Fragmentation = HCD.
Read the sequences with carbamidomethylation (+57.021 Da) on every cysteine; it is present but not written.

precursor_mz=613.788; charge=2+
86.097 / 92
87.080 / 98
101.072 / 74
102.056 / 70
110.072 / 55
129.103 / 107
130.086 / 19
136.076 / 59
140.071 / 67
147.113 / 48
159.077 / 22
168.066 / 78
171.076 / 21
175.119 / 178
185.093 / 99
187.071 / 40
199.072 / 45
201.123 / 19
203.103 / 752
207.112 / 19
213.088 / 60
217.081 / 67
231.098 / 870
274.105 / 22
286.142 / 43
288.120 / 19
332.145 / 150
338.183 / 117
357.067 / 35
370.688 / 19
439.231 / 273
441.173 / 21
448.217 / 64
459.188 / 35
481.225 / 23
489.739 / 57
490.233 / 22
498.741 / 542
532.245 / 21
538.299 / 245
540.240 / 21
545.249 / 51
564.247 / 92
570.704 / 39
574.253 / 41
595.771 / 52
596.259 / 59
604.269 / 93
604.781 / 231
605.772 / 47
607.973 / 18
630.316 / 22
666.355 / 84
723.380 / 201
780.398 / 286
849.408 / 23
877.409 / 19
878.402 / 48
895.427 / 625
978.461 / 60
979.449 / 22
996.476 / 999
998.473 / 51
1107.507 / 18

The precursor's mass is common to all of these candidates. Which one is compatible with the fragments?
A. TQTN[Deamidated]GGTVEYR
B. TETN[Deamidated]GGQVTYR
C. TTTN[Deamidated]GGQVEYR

Option B, TETN[Deamidated]GGQVTYR. Totals of matched b and y ions: 2 for A, 13 for B and 3 for C.

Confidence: confident
Fragment matches:
101.072	immonium Q
102.056	immonium E
136.076	immonium Y
175.119	y1
199.072	int TN[Deamidated]-H2O
201.123	int VT
203.103	a2
213.088	b2-H2O
217.081	int TN[Deamidated]
231.098	b2
274.105	int TN[Deamidated]G
332.145	b3
338.183	y2
439.231	y3
448.217	y8++
489.739	y9-H2O++
490.233	y9-NH3++
498.741	y9++
538.299	y4
604.781	precursor-H2O++
666.355	y5
723.380	y6
780.398	y7
877.409	y8-H2O
878.402	y8-NH3
895.427	y8
978.461	y9-H2O
979.449	y9-NH3
996.476	y9
1107.507	y10-H2O